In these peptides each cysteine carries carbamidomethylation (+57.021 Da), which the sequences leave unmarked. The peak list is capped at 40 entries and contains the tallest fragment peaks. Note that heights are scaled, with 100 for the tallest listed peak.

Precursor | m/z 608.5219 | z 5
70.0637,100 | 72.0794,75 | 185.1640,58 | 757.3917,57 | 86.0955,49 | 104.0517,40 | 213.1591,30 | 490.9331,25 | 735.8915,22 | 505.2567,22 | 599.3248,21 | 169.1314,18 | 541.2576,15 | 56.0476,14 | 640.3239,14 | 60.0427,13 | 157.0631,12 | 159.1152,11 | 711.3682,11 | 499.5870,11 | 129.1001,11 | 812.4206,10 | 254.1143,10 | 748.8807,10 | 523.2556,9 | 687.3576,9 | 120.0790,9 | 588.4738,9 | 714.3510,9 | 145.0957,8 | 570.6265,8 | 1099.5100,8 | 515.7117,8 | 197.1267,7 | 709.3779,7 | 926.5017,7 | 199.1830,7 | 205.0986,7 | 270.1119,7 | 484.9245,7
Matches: unidentified
Precursor neutral mass: 3037.573 Da

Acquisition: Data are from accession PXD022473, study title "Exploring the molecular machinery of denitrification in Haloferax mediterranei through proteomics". Source species: Haloferax mediterranei ATCC 33500. Protease used: trypsin. Precursors were fragmented using CID.